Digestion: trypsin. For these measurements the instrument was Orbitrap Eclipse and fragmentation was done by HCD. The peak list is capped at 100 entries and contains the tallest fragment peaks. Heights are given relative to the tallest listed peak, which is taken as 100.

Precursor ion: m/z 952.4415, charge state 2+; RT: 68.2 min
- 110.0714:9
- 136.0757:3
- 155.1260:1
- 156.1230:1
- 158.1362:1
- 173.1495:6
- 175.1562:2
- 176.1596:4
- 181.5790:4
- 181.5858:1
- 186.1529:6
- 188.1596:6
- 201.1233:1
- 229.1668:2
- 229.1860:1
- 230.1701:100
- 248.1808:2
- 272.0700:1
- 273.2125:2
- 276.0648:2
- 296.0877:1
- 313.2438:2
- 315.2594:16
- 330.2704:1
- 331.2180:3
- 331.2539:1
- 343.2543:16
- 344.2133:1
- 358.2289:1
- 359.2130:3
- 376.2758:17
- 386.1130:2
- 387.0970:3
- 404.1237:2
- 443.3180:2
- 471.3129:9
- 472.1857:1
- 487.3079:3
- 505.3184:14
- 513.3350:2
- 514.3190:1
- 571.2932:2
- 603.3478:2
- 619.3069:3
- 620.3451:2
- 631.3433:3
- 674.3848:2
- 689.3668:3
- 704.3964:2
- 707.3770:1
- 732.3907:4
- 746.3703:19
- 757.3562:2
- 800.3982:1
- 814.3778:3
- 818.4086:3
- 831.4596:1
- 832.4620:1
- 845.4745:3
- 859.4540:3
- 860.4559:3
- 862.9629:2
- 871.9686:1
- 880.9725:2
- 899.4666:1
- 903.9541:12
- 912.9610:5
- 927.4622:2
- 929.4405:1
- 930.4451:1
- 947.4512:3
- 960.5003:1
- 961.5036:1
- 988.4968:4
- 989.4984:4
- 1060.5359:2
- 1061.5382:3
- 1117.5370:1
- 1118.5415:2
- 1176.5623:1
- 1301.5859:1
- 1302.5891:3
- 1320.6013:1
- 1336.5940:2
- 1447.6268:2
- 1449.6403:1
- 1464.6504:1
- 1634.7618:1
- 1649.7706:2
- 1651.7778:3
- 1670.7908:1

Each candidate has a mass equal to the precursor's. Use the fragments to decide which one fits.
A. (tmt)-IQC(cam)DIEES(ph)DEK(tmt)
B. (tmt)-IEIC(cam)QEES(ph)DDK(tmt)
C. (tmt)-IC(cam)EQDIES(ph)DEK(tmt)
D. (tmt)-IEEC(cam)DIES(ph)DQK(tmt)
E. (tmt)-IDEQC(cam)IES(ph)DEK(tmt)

Candidate A: (tmt)-IQC(cam)DIEES(ph)DEK(tmt).

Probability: 0.99
Matched peaks: 230.1701 -> tag ion, 315.2594 -> a1, 343.2543 -> b1, 376.2758 -> y1, 404.1237 -> int QC(cam)D, 443.3180 -> a2, 471.3129 -> b2, 487.3079 -> y2-H2O, 505.3184 -> y2, 603.3478 -> a3, 620.3451 -> y3, 631.3433 -> b3, 689.3668 -> y4-H3PO4, 746.3703 -> b4, 818.4086 -> y5-H3PO4, 831.4596 -> a5, 859.4540 -> b5, 947.4512 -> y6-H3PO4, 960.5003 -> a6, 988.4968 -> b6, 989.4984 -> b6+i, 1060.5359 -> y7-H3PO4, 1117.5370 -> b7, 1301.5859 -> b9-H3PO4